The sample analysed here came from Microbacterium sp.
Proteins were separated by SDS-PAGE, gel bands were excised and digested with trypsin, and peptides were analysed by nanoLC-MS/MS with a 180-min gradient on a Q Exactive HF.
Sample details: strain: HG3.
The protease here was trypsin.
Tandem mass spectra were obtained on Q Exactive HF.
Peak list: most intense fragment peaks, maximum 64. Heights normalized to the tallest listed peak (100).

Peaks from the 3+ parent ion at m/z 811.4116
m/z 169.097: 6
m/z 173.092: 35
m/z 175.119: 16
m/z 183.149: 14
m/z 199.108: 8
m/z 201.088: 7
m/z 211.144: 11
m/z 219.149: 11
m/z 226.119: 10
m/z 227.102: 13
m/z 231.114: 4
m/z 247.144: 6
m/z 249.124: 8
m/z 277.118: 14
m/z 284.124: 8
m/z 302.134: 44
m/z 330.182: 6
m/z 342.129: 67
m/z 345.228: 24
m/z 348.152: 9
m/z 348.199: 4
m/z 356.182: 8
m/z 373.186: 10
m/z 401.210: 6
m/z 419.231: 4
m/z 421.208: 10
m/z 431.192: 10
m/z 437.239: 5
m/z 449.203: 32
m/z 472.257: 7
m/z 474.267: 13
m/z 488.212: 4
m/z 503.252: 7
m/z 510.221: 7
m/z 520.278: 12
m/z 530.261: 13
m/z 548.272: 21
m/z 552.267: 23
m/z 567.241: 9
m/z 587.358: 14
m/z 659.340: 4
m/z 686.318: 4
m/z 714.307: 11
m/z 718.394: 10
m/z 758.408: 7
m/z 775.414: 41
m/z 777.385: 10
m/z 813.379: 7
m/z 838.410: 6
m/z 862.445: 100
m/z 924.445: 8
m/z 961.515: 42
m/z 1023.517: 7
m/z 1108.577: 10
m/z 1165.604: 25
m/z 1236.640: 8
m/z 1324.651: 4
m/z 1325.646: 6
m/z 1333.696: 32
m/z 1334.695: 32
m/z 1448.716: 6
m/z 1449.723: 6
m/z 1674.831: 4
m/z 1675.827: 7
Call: TAEFVPLPEDPAGFVSGMIEGLR
Conf.: 0.99
PTMs: none
Monoisotopic mass: 2431.2093 Da
Share of listed intensity explained: 87%
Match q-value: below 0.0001
Labelled peaks:
internal-PA	169.10
b2	173.09
y1	175.12
internal-PL-28	183.15
internal-PE-28	199.11
internal-AE	201.09
internal-PL	211.14
internal-FV-28	219.15
internal-PAG	226.12
internal-PE	227.10
internal-FV	247.14
internal-EF-28	249.12
internal-EF	277.12
b3-18	284.12
b3	302.13
internal-PED	342.13
y3	345.23
internal-PAGF	373.19
a4	421.21
b4-18	431.19
internal-PLPE	437.24
b4	449.20
y9-18(2+)	472.26
y4	474.27
internal-PEDPA	510.22
a5	520.28
b5-18	530.26
b5	548.27
internal-PLPED	552.27
internal-PEDPAG	567.24
y6	718.39
b7	758.41
y7	775.41
y8	862.45
y9	961.52
y10	1108.58
y11	1165.60
y12	1236.64
b13	1324.65
b13+i	1325.65
y13	1333.70
y13+i	1334.70
y14	1448.72
y14+i	1449.72
y16	1674.83
y16+i	1675.83